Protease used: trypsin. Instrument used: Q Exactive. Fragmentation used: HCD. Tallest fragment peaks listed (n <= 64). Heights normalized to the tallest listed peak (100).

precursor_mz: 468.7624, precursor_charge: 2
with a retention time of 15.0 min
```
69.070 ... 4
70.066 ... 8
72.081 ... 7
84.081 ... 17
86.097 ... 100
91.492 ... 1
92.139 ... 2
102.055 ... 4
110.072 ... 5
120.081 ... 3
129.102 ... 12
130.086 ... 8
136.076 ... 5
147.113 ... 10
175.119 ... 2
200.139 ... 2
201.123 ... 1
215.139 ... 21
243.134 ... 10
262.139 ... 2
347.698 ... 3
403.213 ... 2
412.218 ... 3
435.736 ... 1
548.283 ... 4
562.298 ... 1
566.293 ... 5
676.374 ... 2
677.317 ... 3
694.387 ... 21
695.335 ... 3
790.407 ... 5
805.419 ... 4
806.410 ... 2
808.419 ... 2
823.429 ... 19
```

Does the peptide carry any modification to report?
None.

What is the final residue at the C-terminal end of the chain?
That is lysine (K).

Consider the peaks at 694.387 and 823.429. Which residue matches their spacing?
Gap of 129.042 observed, consistent with residue mass 129.043 for glutamate (E).

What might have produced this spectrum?
IEYRLDK
Est. probability: 99%

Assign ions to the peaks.
86.097  imm(L/I)
215.139  a2
694.387  y5
823.429  y6
84.081  imm(K-NH3)
129.102  y1-H2O
147.113  y1
243.134  b2
130.086  y1-NH3
790.407  b6
136.076  imm(Y)
548.283  int. YRLD
805.419  y6-H2O
102.055  imm(E)
347.698  y5^2
412.218  y6^2
676.374  y5-H2O
403.213  y6-H2O^2
806.410  y6-NH3
262.139  y2
562.298  b4

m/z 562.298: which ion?
For m/z 562.298, the assignment is b4: the first 4 residues (IEYR), charge 1+.

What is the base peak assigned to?
m/z: 86.097 | Ion: imm(L/I) | Description: the immonium ion of leucine or isoleucine

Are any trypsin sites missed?
Count: 1. Location: after R4.